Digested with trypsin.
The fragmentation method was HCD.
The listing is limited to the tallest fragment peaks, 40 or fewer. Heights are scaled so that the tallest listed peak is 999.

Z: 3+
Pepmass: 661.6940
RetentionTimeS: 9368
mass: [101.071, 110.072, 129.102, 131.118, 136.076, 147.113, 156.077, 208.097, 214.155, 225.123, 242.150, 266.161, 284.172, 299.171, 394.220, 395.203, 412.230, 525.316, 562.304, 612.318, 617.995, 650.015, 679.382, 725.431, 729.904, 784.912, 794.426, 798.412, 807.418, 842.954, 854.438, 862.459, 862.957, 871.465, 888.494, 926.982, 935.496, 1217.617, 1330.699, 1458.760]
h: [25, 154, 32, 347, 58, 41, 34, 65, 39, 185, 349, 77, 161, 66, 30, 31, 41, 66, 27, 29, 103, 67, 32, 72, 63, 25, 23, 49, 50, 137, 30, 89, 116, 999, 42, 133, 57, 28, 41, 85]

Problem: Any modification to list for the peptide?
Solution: Nope.

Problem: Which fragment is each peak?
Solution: 147.11 is y1; 284.17 is y2; 412.23 is y3; 525.32 is y4; 725.43 is y6; 888.49 is y7; 679.38 is y11^2; 729.90 is y12^2; 794.43 is y13^2; 842.95 is y14^2; 562.30 is y14^3; 871.47 is y15^2; 935.50 is y16^2; 242.15 is b2; 299.17 is b3; 1458.76 is b13; 129.10 is y1-18; 266.16 is y2-18; 394.22 is y3-18; 395.20 is y3-17; 862.46 is y15-18^2; 862.96 is y15-17^2; 926.98 is y16-17^2; 225.12 is b2-17; 214.16 is a2; 101.07 is imm(Q); 110.07 is imm(H); 136.08 is imm(Y)

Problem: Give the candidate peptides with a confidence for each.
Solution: LQGPETARELYSILQHK
Assignment confidence: 0.99